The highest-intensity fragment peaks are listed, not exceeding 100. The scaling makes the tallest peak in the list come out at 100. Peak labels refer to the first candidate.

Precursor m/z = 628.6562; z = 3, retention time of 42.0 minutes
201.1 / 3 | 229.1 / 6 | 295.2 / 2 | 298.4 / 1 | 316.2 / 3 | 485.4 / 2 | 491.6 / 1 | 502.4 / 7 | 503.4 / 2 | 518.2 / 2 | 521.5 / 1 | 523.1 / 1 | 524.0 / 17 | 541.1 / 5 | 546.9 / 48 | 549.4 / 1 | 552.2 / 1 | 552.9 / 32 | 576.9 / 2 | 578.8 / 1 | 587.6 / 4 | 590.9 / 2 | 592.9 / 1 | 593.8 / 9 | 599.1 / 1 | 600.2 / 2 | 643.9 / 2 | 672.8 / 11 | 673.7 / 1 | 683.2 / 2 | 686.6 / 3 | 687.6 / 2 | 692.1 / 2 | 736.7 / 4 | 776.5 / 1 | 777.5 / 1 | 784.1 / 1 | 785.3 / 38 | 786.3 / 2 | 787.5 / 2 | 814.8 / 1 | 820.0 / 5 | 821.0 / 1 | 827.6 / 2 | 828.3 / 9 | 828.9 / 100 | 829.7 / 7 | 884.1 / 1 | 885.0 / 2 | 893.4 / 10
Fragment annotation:
502.4,y4
686.6,y6
587.6,y10^2+
672.8,y12^2+
736.7,y13^2+
785.3,y14^2+
524.0,y14^3+
828.9,y15^2+
552.9,y15^3+
893.4,y16^2+
229.1,b2
316.2,b3
692.1,b13^2+
503.4,y4 13C
687.6,y6 13C
Peptide call: VESPQGLRDDTALNNVR
ID confidence: 99%
Other contenders: nothing close
Chemical formula: C77H130N26O29; Calculated mass: 1882.9497 Da; Error: -1.6 ppm; Explained intensity: 65%; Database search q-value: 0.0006; Protein match: Vitelline membrane outer layer protein 1 (VMO1, P41366); Residues: 162-178; Organism: Gallus gallus; Order taken from the database: G6-L7, R8-T11, A12-L13, N14-R17

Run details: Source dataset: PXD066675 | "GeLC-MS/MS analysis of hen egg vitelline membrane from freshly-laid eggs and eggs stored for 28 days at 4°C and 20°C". This sample is of Gallus gallus origin. Conditions of this sample: strain: Lohmann Tradition laying hens; material: egg vitelline membrane; time: 28 days storage; treatment: storage at 4 °C. Protease for the digest: trypsin. The experiment used LTQ Orbitrap Velos as its mass spectrometer. Low-resolution MS/MS; allow 0.5 m/z on fragment masses.